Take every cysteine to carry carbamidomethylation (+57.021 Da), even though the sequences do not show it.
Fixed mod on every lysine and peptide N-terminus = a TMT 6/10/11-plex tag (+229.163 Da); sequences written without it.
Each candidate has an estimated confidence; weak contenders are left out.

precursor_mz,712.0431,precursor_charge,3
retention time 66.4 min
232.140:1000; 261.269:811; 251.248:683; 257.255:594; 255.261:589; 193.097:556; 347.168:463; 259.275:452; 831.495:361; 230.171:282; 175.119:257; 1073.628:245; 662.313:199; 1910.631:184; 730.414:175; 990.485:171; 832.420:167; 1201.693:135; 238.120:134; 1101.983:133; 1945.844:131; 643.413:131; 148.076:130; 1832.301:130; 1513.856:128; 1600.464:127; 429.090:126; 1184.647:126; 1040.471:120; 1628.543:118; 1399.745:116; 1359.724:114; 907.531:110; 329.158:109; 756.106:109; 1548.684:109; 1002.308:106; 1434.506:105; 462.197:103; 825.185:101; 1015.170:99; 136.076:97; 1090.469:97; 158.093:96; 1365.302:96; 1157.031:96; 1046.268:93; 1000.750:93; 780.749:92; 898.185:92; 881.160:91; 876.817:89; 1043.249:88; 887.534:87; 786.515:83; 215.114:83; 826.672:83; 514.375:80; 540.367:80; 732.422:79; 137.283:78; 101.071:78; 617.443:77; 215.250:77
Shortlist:
1. KANDQESAGITVDN[+0.9840]GR (very high)
Mass error: +0.3 ppm; Backbone bonds with an ion: 9 of 15; Organism: Mytilus galloprovincialis; Residues whose order the peaks leave open: K1-D4, Q5-E6, S7-A8, T11-V12
Peak assignments: 175.119 y1, 232.140 y2, 347.168 y3, 462.197 y4, 662.313 y6, 832.420 y8, 990.485 y10, 887.534 b4, 1359.724 b9, 158.093 y1-NH3, 215.114 y2-NH3, 329.158 y3-H2O, 101.071 immonium Q, 230.171 cleaved tag

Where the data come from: Species: Mytilus galloprovincialis. Sample conditions: run type: fraction series; material: gills; mixed conditions: control, solvent control (acetone) and TDCPP 10 µg/L at 7 and 28 days; extract: high pH reversed-phase peptide fraction; fraction: fraction 2. The digest was prepared with trypsin. Instrument used: LTQ Orbitrap Elite.